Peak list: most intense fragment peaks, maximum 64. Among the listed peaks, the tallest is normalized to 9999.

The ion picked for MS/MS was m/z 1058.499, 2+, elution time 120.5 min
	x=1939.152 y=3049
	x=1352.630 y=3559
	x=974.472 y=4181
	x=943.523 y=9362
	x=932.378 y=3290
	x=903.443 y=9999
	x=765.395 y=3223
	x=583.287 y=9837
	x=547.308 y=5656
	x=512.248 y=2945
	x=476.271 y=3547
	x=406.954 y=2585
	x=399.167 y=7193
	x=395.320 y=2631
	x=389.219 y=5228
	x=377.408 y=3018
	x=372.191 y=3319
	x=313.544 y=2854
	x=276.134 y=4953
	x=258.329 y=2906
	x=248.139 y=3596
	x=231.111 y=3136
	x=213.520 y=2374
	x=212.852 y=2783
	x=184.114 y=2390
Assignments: a2 (248.139); b2 (276.134); b3-NH3 (372.191); b3 (389.219); y8 (903.443); y9 (974.472); y13 (1352.630)
Likeliest peptide: QFLLM(ox)DTGGYAPENDTLSK
Assignment confidence: 90%
Runners-up: none
Mods: oxidation on M5
Formula: C92H142N22O33S
Monoisotopic mass: 2114.9830 Da
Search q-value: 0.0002
From protein: GTPase Der (der, Q8KBK3)
Location: 51-69
Organism: Chlorobaculum tepidum

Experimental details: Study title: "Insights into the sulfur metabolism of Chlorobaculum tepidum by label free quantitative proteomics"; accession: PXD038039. Organism of origin: Chlorobaculum tepidum TLS. Sample details: material: whole cell lysate; time: 40 hours post incubation. Digest: trypsin. MS/MS fragmentation: HCD.